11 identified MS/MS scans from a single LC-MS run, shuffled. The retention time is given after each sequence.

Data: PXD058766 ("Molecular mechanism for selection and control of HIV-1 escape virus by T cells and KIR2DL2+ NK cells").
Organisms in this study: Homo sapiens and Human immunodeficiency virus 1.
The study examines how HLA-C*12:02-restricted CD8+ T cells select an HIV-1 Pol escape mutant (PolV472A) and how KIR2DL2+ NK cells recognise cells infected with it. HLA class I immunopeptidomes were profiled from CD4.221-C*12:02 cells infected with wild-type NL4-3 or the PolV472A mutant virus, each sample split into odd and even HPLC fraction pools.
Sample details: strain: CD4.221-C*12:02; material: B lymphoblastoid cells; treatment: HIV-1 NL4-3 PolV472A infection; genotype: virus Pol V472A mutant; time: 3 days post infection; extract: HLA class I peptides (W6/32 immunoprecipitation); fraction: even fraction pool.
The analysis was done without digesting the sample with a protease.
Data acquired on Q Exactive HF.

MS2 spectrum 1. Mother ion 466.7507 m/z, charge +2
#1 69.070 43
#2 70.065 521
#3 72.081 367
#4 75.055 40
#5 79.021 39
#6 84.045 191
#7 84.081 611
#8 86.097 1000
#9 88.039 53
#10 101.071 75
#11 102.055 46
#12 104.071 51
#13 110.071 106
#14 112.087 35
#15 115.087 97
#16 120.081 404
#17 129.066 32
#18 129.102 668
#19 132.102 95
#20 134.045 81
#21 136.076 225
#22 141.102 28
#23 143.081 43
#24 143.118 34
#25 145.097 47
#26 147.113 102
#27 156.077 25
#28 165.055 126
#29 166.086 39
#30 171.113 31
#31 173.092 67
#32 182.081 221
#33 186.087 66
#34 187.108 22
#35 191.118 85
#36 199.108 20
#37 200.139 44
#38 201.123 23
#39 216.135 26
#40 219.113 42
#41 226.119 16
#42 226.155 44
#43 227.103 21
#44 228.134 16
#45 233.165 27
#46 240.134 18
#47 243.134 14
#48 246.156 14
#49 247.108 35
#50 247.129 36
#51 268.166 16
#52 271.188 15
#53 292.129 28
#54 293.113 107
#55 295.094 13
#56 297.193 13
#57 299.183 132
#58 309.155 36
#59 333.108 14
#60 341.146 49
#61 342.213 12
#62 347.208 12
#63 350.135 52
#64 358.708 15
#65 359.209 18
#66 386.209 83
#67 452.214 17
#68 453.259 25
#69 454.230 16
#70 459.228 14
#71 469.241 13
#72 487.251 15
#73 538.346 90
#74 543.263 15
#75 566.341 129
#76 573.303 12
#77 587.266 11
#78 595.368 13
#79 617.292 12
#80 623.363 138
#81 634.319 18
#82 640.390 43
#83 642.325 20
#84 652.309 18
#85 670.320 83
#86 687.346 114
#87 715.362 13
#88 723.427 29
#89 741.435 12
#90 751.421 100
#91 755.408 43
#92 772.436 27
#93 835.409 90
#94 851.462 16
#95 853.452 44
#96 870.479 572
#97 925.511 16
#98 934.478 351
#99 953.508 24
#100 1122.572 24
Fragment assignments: 182.081 (y(1) +Y), 634.319 (y(6)), 143.081 (b(2) +AA), 299.183 (b(3) +R), 453.259 (b(5) +PG), 566.341 (b(6) +L), 623.363 (b(7) +G), 751.421 (b(8) +Q), 292.129 (y(2)-H2O), 293.113 (y(2)-NH3), 350.135 (y(3)-NH3), 617.292 (y(6)-NH3), 115.087 (a(2)), 271.188 (a(3)), 538.346 (a(6)), 595.368 (a(7)), 723.427 (a(8)), 228.134 (internal GLG), 268.166 (internal PGL), 70.065 (P immonium), 84.045 (Q-NH3 immonium), 86.097 (L/I immonium), 101.071 (Q immonium), 112.087 (R-NH3 immonium), 136.076 (Y immonium)
Matches:
  AARPGLGQY, probability 0.99
Recorded at 39.5 min

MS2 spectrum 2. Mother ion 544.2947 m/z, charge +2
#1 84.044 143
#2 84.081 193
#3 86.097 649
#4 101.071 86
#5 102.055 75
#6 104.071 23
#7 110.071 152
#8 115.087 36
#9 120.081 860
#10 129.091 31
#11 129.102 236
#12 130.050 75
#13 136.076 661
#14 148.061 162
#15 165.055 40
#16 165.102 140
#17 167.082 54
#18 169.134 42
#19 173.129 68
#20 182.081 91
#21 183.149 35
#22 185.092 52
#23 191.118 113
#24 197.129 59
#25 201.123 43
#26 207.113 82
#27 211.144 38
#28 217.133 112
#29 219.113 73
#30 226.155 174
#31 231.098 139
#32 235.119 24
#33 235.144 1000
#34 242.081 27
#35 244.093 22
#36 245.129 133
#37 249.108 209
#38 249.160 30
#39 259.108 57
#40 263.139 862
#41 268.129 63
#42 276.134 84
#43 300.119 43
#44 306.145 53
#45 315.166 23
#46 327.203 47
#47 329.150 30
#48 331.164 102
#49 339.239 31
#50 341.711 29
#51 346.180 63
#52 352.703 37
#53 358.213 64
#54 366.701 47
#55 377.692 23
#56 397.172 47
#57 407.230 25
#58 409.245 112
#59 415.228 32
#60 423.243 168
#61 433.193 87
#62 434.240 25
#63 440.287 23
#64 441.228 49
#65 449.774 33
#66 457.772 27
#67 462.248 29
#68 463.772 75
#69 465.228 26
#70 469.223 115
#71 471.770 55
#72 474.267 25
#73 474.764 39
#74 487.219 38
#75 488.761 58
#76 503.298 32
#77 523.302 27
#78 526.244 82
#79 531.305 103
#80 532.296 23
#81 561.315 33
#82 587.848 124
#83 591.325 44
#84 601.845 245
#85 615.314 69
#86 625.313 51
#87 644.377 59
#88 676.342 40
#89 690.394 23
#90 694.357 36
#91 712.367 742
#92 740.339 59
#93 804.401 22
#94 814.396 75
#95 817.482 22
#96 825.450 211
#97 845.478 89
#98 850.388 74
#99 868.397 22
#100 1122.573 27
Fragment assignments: 182.081 (y(1) +Y), 329.150 (y(2) +F), 487.219 (y(4) +TG), 615.314 (y(5) +K), 712.367 (y(6) +P), 825.450 (y(7) +I), 263.139 (b(2) +YV), 694.357 (y(6)-H2O), 245.129 (b(2)-H2O), 358.213 (b(3)-H2O), 235.144 (a(2)), 183.149 (internal IP-CO), 211.144 (internal IP), 226.155 (internal PK), 306.145 (internal TGF), 327.203 (internal PKT), 339.239 (internal IPK), 434.240 (internal KTGF), 440.287 (internal IPKT), 84.081 (K-NH3 immonium), 86.097 (L/I immonium), 120.081 (F immonium), 136.076 (Y immonium)
Matches:
  YVIPKTGFY, probability 0.99
Likely also present: FAQDVGRM[+15.9949]F (2+), giving 219.113 (b(2)), 469.223 (y(3)), 526.244 (y(4)), 625.313 (y(5)), 740.339 (y(6)), 868.397 (y(7))
Recorded at 59.3 min

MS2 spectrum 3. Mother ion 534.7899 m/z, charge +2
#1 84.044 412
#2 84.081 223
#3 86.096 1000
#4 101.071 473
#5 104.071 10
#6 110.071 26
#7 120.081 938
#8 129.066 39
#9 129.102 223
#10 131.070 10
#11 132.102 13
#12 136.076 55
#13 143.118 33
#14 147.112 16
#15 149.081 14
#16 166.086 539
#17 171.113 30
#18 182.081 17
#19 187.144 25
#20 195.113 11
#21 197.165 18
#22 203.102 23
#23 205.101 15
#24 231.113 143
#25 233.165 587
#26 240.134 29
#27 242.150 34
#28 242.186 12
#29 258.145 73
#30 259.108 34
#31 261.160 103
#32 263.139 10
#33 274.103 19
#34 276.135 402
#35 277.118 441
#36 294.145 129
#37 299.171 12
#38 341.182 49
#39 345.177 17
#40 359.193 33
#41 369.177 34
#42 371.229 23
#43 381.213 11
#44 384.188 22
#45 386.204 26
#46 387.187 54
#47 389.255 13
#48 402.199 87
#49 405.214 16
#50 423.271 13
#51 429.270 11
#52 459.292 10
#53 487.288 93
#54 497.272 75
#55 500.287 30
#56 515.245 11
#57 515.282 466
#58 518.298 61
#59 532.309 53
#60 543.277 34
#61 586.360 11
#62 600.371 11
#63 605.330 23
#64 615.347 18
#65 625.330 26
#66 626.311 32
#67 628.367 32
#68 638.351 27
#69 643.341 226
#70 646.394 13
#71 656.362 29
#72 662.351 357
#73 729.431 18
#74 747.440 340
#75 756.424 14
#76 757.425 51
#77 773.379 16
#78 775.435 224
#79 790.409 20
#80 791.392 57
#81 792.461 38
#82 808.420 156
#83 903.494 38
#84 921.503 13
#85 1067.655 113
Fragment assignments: 166.086 (y(1) +F), 294.145 (y(2) +Q), 808.420 (y(7)), 921.503 (y(8) +I), 261.160 (b(2) +FI), 389.255 (b(3) +K), 518.298 (b(4) +E), 605.330 (b(5) +S), 662.351 (b(6) +G), 775.435 (b(7) +I), 903.494 (b(8) +Q), 276.135 (y(2)-H2O), 277.118 (y(2)-NH3), 790.409 (y(7)-H2O), 791.392 (y(7)-NH3), 500.287 (b(4)-H2O), 757.425 (b(7)-H2O), 233.165 (a(2)), 747.440 (a(7)), 143.118 (internal GI-CO), 171.113 (internal GI), 240.134 (internal KE-H2O), 242.150 (internal IQ), 242.186 (internal IK), 258.145 (internal KE), 274.103 (internal ESG), 299.171 (internal GIQ), 345.177 (internal KES), 371.229 (internal IKE), 386.204 (internal SGIQ), 387.187 (internal ESGI), 402.199 (internal KESG), 84.044 (E-H2O immonium), 84.081 (K-NH3 immonium), 86.096 (L/I immonium), 101.071 (Q immonium), 120.081 (F immonium)
Matches:
  FIKESGIQF, probability 0.99
Recorded at 57.4 min

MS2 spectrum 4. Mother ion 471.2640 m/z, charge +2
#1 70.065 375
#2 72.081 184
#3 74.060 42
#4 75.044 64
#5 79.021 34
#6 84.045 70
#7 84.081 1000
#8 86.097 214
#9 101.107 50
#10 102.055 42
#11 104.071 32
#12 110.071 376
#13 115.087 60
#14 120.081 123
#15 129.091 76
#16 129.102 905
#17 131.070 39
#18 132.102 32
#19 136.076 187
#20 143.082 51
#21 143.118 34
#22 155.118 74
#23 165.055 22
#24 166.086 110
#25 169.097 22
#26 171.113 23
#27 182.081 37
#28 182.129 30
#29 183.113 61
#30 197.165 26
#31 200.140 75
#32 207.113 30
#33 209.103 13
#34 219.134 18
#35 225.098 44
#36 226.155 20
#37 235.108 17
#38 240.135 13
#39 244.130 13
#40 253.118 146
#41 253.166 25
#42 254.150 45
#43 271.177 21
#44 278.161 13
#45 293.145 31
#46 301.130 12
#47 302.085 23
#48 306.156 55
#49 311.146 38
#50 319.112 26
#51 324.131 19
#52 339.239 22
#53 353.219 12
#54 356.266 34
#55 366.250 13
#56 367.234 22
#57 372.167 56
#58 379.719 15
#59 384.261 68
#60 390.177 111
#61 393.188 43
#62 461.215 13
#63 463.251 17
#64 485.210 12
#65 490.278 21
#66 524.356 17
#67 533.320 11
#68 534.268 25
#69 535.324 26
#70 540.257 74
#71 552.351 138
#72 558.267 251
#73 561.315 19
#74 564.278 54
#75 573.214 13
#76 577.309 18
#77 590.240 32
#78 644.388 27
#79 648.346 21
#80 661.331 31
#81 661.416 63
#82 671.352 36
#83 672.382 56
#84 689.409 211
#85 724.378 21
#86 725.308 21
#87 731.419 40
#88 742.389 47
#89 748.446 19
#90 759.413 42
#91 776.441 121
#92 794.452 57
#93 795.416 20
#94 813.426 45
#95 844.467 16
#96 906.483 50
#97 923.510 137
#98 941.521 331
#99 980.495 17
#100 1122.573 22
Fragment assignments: 166.086 (y(1) +F), 253.118 (y(2) +S), 390.177 (y(3) +H), 461.215 (y(4) +A), 558.267 (y(5) +P), 671.352 (y(6) +L), 742.389 (y(7) +A), 813.426 (y(8) +A), 200.140 (b(2) +KA), 271.177 (b(3) +A), 384.261 (b(4) +L), 552.351 (b(6) +PA), 689.409 (b(7) +H), 776.441 (b(8) +S), 235.108 (y(2)-H2O), 372.167 (y(3)-H2O), 540.257 (y(5)-H2O), 724.378 (y(7)-H2O), 795.416 (y(8)-H2O), 182.129 (b(2)-H2O), 183.113 (b(2)-NH3), 253.166 (b(3)-H2O), 254.150 (b(3)-NH3), 366.250 (b(4)-H2O), 367.234 (b(4)-NH3), 535.324 (b(6)-NH3), 672.382 (b(7)-NH3), 759.413 (b(8)-NH3), 379.719 (b(8)-H2O 2+), 101.107 (a(1)), 356.266 (a(4)), 524.356 (a(6)), 661.416 (a(7)), 748.446 (a(8)), 941.521 (precursor), 306.156 (internal PAH), 353.219 (internal AALP), 393.188 (internal PAHS), 70.065 (P immonium), 84.081 (K-NH3 immonium), 86.097 (L/I immonium), 110.071 (H immonium), 120.081 (F immonium)
Matches:
  KAALPAHSF, probability 0.99
Recorded at 36.4 min

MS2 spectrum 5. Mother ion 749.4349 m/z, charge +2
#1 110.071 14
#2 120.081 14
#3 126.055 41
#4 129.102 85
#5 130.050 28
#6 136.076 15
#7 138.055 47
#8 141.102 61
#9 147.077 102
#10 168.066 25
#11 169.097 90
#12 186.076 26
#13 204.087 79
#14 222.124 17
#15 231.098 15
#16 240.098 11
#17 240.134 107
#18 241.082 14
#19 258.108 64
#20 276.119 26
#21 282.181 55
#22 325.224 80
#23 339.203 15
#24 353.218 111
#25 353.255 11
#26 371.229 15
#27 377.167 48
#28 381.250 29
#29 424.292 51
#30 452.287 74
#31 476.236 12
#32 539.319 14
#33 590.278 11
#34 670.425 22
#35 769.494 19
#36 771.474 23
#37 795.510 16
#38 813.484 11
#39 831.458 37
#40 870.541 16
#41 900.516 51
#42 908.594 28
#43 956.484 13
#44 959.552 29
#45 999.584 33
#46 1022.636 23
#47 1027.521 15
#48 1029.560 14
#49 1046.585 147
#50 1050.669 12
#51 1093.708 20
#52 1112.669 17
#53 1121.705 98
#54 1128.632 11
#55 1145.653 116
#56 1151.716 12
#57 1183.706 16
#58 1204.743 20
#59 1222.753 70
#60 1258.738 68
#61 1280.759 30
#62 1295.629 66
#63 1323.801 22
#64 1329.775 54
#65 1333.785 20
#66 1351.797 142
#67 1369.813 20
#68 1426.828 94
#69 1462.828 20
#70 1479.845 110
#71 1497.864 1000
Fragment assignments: 147.077 (y(1) +Q), 276.119 (y(2) +E), 377.167 (y(3) +T), 476.236 (y(4) +V), 590.278 (y(5) +N), 831.458 (y(7) +KL), 959.552 (y(8) +K), 1046.585 (y(9) +S), 1145.653 (y(10) +V), 1258.738 (y(11) +L), 1329.775 (y(12) +A), 1426.828 (y(13) +P), 169.097 (b(2) +AP), 240.134 (b(3) +A), 353.218 (b(4) +L), 452.287 (b(5) +V), 539.319 (b(6) +S), 795.510 (b(8) +KK), 908.594 (b(9) +L), 1022.636 (b(10) +N), 1121.705 (b(11) +V), 1222.753 (b(12) +T), 1351.797 (b(13) +E), 130.050 (y(1)-NH3), 258.108 (y(2)-H2O), 1029.560 (y(9)-NH3), 1128.632 (y(10)-NH3), 222.124 (b(3)-H2O), 1204.743 (b(12)-H2O), 1333.785 (b(13)-H2O), 141.102 (a(2)), 325.224 (a(4)), 424.292 (a(5)), 1093.708 (a(11)), 1323.801 (a(13)), 1497.864 (precursor), 231.098 (internal TE), 282.181 (internal PAL), 371.229 (internal ALVS), 381.250 (internal PALV)
Matches:
  APALVSKKLNVTEQ, probability 0.99
Recorded at 42.2 min

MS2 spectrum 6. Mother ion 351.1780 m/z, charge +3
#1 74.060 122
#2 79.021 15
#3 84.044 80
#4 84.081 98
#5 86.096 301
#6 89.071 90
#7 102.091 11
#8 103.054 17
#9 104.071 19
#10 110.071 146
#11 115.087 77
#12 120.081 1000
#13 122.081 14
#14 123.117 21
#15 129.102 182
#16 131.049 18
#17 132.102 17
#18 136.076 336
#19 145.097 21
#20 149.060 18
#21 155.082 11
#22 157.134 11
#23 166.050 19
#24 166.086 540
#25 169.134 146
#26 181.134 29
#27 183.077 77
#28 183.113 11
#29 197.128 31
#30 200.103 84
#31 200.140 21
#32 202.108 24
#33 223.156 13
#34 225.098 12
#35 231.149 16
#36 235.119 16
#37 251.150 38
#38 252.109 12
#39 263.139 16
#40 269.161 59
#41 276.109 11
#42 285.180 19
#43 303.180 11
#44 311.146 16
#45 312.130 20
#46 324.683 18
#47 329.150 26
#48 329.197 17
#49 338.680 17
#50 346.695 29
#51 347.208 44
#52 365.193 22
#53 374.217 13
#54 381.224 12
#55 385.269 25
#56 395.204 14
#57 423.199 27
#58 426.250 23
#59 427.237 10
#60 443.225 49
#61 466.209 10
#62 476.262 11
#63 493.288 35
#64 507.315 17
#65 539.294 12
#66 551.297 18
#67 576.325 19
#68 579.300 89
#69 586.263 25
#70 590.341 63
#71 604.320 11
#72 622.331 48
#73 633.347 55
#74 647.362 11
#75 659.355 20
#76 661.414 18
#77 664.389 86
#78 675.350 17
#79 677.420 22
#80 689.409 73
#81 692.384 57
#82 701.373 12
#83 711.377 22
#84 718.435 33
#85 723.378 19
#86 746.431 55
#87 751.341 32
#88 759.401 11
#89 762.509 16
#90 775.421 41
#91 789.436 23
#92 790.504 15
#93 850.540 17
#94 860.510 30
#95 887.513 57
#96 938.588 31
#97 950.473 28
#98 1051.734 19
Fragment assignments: 166.086 (y(1) +F), 329.150 (y(2) +Y), 466.209 (y(3) +H), 751.341 (y(6) +GDL), 950.473 (y(8) +AK), 723.378 (b(7)), 155.082 (b(2)-H2O), 74.060 (a(1)), 145.097 (a(2)), 200.140 (internal AK), 223.156 (internal LH-CO), 251.150 (internal LH), 423.199 (internal GDLH), 84.081 (K-NH3 immonium), 86.096 (L/I immonium), 110.071 (H immonium), 120.081 (F immonium), 136.076 (Y immonium)
Matches:
  TAKGDLHYF, probability 0.99
Recorded at 42.2 min

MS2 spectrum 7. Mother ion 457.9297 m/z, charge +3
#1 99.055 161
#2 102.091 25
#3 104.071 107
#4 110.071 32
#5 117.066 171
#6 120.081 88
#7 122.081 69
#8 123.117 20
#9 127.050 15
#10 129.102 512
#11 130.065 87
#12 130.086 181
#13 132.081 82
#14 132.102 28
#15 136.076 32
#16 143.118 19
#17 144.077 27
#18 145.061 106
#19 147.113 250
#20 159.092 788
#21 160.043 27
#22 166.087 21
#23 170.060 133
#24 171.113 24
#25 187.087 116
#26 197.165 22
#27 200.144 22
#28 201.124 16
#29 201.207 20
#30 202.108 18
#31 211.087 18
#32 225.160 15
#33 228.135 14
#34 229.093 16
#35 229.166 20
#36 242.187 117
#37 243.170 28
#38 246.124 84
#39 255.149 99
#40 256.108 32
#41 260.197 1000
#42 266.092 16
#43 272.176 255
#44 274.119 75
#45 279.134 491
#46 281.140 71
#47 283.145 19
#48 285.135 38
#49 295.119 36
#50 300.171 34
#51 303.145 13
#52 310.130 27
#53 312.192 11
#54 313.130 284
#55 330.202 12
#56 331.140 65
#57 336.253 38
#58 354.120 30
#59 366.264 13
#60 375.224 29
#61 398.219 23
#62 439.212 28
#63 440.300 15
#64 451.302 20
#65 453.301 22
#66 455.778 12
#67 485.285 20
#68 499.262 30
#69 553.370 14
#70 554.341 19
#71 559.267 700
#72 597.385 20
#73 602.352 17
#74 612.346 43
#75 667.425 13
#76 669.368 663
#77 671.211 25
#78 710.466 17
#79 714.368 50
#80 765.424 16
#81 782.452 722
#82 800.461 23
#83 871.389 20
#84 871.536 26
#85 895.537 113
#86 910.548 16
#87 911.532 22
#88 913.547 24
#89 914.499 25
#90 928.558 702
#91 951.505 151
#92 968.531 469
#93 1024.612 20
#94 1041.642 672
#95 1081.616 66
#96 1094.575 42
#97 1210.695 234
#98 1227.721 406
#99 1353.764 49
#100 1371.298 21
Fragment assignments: 147.113 (y(1) +K), 260.197 (y(2) +L), 375.224 (y(3) +D), 602.352 (y(5) +NL), 871.536 (y(7) +LR), 928.558 (y(8) +G), 1041.642 (y(9) +I), 1227.721 (y(10) +W), 145.061 (b(2) +GS), 331.140 (b(3) +W), 129.102 (y(1)-H2O), 130.086 (y(1)-NH3), 242.187 (y(2)-H2O), 243.170 (y(2)-NH3), 910.548 (y(8)-H2O), 911.532 (y(8)-NH3), 455.778 (y(8)-H2O 2+), 1024.612 (y(9)-NH3), 1210.695 (y(10)-NH3), 127.050 (b(2)-H2O), 313.130 (b(3)-H2O), 1094.575 (b(10)-H2O), 117.066 (a(2)), 303.145 (a(3)), 143.118 (internal IG-CO), 171.113 (internal IG), 228.135 (internal NL), 246.124 (internal SW-CO), 256.108 (internal SW-H2O), 272.176 (internal WI-CO), 274.119 (internal SW), 300.171 (internal WI), 440.300 (internal IGLR), 499.262 (internal RNLD), 159.092 (W immonium)
Matches:
  GSWIGLRNLDLK, probability 0.99
Recorded at 60.7 min

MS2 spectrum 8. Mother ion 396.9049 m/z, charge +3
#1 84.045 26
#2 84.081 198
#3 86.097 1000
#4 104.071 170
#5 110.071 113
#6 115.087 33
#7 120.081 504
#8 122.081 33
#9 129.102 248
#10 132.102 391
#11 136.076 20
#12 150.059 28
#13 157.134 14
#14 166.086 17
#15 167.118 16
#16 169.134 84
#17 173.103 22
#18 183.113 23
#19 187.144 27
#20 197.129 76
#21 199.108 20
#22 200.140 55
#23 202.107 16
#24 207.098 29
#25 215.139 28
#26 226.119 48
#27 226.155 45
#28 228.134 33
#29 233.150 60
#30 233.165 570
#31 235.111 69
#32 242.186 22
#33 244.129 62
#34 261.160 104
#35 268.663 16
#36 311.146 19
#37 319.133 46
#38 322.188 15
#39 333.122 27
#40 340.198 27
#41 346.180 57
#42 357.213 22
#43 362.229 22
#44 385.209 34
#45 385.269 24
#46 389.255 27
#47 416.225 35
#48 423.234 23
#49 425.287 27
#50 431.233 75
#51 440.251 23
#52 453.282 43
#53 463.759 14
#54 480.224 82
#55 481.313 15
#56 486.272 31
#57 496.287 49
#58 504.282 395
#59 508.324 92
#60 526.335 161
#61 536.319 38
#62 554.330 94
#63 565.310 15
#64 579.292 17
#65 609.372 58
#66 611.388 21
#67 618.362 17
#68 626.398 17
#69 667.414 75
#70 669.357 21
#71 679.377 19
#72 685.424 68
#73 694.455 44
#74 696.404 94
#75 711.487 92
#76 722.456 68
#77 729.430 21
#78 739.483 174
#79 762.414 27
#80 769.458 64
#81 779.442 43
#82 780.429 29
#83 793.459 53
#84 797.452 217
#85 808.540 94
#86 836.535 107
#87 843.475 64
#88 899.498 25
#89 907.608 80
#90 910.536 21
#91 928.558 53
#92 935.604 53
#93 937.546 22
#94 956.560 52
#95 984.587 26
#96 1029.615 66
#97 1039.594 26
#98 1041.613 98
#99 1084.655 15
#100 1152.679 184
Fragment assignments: 132.102 (y(1) +L), 233.150 (y(2) +T), 685.424 (y(6)), 261.160 (b(2) +FI), 389.255 (b(3) +K), 504.282 (b(4) +D), 729.430 (b(6) +PK), 843.475 (b(7) +N), 956.560 (b(8) +L), 215.139 (y(2)-H2O), 667.414 (y(6)-H2O), 910.536 (y(8)-H2O), 486.272 (b(4)-H2O), 244.129 (b(4)-NH3 2+), 1039.594 (b(9)-H2O), 233.165 (a(2)), 928.558 (a(8)), 200.140 (internal NL-CO), 226.155 (internal PK), 228.134 (internal NL), 242.186 (internal IK), 340.198 (internal PKN), 357.213 (internal IKD), 453.282 (internal PKNL), 554.330 (internal PKNLT), 84.081 (K-NH3 immonium), 86.097 (L/I immonium), 120.081 (F immonium)
Matches:
  FIKDPKNLTL, probability 0.99
Recorded at 49.4 min

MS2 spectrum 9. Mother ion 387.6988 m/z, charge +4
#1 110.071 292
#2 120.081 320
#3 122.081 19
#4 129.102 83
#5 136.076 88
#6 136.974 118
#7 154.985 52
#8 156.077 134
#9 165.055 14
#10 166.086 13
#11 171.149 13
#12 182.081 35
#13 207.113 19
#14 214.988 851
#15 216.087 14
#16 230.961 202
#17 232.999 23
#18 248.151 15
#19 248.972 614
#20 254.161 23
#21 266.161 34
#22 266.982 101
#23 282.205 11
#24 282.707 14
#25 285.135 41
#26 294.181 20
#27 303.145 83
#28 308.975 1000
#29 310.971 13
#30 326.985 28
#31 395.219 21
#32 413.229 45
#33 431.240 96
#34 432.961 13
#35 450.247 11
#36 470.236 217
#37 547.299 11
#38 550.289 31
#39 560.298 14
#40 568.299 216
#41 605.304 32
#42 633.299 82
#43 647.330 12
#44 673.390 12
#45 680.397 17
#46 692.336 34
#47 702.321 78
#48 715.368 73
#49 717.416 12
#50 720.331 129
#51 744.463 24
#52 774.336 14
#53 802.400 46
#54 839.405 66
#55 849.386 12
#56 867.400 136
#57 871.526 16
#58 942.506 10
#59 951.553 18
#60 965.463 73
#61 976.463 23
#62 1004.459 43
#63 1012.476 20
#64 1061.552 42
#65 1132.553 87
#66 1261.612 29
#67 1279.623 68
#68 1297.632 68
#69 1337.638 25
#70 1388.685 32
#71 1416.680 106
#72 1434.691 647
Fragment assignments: 156.077 (y(1) +H), 303.145 (y(2) +F), 431.240 (y(3) +K), 568.299 (y(4) +H), 715.368 (y(5) +F), 802.400 (y(6) +S), 965.463 (y(7) +Y), 1337.638 (y(10) +RTD), 1434.691 (y(11) +P), 285.135 (y(2)-H2O), 413.229 (y(3)-H2O), 550.289 (y(4)-H2O), 1416.680 (y(11)-H2O), 470.236 (internal PRTD), 560.298 (internal FHKF), 633.299 (internal PRTDY), 720.331 (internal PRTDYS), 110.071 (H immonium), 120.081 (F immonium), 136.076 (Y immonium)
Matches:
  LPRTDYSFHKFH, probability 0.99
Recorded at 39.7 min

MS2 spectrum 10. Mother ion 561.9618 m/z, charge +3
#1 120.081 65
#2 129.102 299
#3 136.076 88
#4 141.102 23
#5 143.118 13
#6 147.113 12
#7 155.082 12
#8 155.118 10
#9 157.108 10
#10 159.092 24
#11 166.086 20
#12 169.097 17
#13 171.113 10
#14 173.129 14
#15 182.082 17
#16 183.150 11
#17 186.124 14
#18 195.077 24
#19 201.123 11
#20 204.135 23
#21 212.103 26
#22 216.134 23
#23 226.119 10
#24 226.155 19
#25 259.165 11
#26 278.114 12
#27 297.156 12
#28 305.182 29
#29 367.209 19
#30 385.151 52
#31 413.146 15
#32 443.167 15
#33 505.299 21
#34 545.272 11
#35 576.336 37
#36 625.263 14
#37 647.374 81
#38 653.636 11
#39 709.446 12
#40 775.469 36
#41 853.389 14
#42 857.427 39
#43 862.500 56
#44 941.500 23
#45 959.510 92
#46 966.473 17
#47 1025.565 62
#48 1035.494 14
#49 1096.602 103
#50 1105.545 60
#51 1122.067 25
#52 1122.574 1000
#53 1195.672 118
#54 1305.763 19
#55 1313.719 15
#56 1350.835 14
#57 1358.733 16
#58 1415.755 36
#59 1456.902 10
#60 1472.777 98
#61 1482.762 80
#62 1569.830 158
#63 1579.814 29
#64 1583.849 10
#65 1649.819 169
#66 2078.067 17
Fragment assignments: 147.113 (y(1) +K), 204.135 (y(2) +G), 305.182 (y(3) +T), 505.299 (y(5) +TV), 576.336 (y(6) +A), 647.374 (y(7) +A), 775.469 (y(8) +K), 862.500 (y(9) +S), 1025.565 (y(10) +Y), 1096.602 (y(11) +A), 1195.672 (y(12) +V), 1358.733 (y(13) +Y), 1415.755 (y(14) +G), 1472.777 (y(15) +G), 1569.830 (y(16) +P), 212.103 (b(2) +NP), 129.102 (y(1)-H2O), 186.124 (y(2)-H2O), 195.077 (b(2)-NH3), 278.114 (internal GGY), 545.272 (internal PGGYVA), 136.076 (Y immonium)
Matches:
  NPGGYVAYSKAATVTGK, probability 0.99
Recorded at 41.3 min

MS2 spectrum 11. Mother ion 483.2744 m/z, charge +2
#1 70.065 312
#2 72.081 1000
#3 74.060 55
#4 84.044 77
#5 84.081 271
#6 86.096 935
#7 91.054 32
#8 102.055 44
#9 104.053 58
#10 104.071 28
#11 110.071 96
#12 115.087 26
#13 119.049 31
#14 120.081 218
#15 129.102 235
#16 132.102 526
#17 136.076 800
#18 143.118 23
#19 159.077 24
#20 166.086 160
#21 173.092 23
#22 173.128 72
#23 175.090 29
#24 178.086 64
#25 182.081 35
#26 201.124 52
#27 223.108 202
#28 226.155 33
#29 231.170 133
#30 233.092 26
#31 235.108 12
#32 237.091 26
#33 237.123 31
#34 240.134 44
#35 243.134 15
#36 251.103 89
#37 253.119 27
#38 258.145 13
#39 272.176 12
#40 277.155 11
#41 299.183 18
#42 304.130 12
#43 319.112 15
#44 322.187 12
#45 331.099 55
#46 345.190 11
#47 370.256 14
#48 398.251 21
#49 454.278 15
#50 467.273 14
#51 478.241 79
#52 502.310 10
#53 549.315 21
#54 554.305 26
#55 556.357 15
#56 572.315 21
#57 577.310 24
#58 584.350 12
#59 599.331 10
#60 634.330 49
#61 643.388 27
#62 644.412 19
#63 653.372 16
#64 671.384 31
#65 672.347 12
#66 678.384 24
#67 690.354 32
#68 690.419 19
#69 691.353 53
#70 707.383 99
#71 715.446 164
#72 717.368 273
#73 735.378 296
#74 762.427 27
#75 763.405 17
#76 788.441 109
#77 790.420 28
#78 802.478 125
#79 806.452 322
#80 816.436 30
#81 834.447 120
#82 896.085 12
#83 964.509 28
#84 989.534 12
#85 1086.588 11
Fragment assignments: 132.102 (y(1) +L), 231.170 (y(2) +V), 644.412 (y(6)), 715.446 (y(7) +A), 802.478 (y(8) +S), 251.103 (b(2) +YS), 478.241 (b(4) +AR), 577.310 (b(5) +V), 634.330 (b(6) +G), 735.378 (b(7) +T), 834.447 (b(8) +V), 233.092 (b(2)-H2O), 304.130 (b(3)-H2O), 717.368 (b(7)-H2O), 816.436 (b(8)-H2O), 223.108 (a(2)), 549.315 (a(5)), 707.383 (a(7)), 806.452 (a(8)), 159.077 (internal SA), 173.128 (internal TV-CO), 201.124 (internal TV), 240.134 (internal VGT-H2O), 258.145 (internal VGT), 72.081 (V immonium), 74.060 (T immonium), 86.096 (L/I immonium), 136.076 (Y immonium)
Matches:
  YSARVGTVL, probability 0.99
Recorded at 47.7 min